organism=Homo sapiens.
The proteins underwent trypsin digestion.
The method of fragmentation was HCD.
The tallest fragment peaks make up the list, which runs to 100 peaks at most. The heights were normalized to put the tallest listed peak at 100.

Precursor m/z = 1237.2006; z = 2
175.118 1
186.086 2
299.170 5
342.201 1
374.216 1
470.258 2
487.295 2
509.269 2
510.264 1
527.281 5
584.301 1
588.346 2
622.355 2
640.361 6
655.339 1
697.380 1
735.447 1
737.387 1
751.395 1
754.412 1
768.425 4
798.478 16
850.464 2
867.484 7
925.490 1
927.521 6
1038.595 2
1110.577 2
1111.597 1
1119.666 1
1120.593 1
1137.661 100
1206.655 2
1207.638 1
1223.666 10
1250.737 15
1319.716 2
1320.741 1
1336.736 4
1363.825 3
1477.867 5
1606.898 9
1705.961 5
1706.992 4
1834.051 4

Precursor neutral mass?
2472.387 Da. Working: subtract the proton mass 1.00728 from the m/z, then multiply by 2.

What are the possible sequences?
1. GQLLDIQVENLIPIEPLTLQAR: 99%

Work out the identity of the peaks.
{"y1": 175.12, "b2": 186.09, "b3": 299.17, "int(LLD)": 342.20, "y3": 374.22, "int(QLLD)": 470.26, "y4": 487.30, "b5-H2O": 509.27, "b5-NH3": 510.26, "b5": 527.28, "y5": 588.35, "b6-H2O": 622.36, "b6": 640.36, "b7-NH3": 751.40, "b7": 768.43, "y7": 798.48, "b8-NH3": 850.46, "b8": 867.48, "y8": 927.52, "b10": 1110.58, "y10-H2O": 1119.67, "y10": 1137.66, "b11-NH3": 1206.66, "b11": 1223.67, "y11": 1250.74, "b12-NH3": 1319.72, "b12": 1336.74, "y12": 1363.83, "y13": 1477.87, "y14": 1606.90, "y15": 1705.96, "y16": 1834.05}

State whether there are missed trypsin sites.
Zero missed sites.